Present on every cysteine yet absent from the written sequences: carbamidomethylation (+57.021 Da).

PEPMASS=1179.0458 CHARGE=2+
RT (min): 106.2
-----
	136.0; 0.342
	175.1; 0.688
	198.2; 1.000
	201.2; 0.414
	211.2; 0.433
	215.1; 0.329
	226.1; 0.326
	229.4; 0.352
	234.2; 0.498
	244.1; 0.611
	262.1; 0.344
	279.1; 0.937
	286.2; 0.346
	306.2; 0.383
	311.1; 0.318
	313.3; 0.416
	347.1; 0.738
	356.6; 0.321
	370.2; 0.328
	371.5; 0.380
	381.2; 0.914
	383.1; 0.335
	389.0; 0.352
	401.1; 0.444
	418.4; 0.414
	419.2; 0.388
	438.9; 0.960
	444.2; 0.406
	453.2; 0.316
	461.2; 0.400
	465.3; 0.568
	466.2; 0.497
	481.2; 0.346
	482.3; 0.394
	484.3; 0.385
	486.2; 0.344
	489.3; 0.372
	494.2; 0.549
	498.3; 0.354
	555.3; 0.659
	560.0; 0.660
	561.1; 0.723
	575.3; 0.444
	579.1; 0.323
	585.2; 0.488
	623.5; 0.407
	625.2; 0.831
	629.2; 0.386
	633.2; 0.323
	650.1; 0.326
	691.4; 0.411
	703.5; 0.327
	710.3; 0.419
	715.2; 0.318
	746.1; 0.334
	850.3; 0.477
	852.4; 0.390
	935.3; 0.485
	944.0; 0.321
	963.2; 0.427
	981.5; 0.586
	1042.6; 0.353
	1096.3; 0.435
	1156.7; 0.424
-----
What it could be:
- MM(+15.99)CADPQLNALDGTLSELFSK (0.65)
- M(+15.99)MCADPQLNALDGTLSELFSK (0.35)
Precursor neutral mass: 2356.077 Da
Explained peaks for the leading candidate: 234.2 -> y2, 381.2 -> y3, 494.2 -> y4, 710.3 -> y6, 981.5 -> y9, 1096.3 -> y10, 279.1 -> b2, 625.2 -> b5, 850.3 -> b7, 963.2 -> b8

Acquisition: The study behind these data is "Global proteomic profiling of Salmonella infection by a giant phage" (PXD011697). The sample was prepared from Salmonella phage SPN3US. Experimental condition: material: cells; medium: M9CA medium with glucose. Protein digestion was performed with trypsin. The data come from Orbitrap Fusion Lumos. Fragment m/z values are accurate only to about 0.5.